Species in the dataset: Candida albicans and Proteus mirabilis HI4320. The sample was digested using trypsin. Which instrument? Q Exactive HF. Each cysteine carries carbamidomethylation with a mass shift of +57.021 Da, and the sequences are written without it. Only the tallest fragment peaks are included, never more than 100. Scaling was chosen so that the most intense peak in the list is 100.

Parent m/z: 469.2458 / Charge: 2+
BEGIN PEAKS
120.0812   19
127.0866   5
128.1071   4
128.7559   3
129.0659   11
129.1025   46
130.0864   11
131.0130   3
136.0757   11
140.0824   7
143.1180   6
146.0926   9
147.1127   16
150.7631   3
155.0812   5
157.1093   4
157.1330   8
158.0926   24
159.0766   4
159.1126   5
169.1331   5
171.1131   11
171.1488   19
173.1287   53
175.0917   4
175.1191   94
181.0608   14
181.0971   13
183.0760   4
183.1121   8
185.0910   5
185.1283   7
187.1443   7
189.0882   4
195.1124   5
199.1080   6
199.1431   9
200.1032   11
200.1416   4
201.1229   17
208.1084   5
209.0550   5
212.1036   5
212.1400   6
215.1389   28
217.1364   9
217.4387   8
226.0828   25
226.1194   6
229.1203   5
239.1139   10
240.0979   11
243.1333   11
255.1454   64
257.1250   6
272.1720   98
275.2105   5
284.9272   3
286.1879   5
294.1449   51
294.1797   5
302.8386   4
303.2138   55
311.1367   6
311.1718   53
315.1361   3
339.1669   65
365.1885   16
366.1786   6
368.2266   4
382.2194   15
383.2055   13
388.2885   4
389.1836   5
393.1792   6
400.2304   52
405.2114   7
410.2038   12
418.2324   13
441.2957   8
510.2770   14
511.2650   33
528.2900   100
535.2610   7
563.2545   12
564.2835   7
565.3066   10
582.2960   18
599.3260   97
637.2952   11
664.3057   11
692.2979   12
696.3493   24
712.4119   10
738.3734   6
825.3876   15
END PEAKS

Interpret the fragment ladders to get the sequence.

Charge 2+ and m/z 469.2458 put the neutral mass of the precursor at 936.477 Da.

y ladder as read from the C-terminus, with water plus a proton (19.018) as the base:
y1 175.1191: +156.1013 = R
y2 272.1720: +97.0529 = P
y3 400.2304: +128.0584 = Q
y4 528.2900: +128.0596 = Q
y5 599.3260: +71.0360 = A
y6 712.4119: +113.0859 = L/I
Intact peptide (MH+) less the final y ion: 225.07 = a gap of unknown composition

b ladder, starting at 1.007 for a proton, read from the N-terminus:
b 226.0828: +225.0755 = a gap of unknown composition
b 339.1669: +113.0841 = L/I
b 410.2038: +71.0369 = A

That gives [225.0755 Da]LAQQPR; these steps do not settle the rest. Leu and Ile weigh the same, so both are written L.

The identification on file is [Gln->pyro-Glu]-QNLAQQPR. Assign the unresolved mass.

225.0755 Da is [Gln->pyro-Glu]-QN, whose residues add up to 225.075.
The peptide's calculated mass is 936.478 Da.

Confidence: 99%
Fragment matches: 157.1093 [y1-H2O], 157.1330 [LA-CO internal], 158.0926 [y1-NH3], 175.1191 [y1], 185.1283 [LA internal], 200.1032 [AQ internal], 209.0550 [b2-NH3], 226.0828 [b2], 226.1194 [QP internal], 255.1454 [y2-NH3], 257.1250 [QQ internal], 272.1720 [y2], 311.1718 [a3], 339.1669 [b3], 382.2194 [y3-H2O], 383.2055 [y3-NH3], 393.1792 [b4-NH3], 400.2304 [y3], 410.2038 [b4], 510.2770 [y4-H2O], 511.2650 [y4-NH3], 528.2900 [y4], 582.2960 [y5-NH3], 599.3260 [y5], 712.4119 [y6]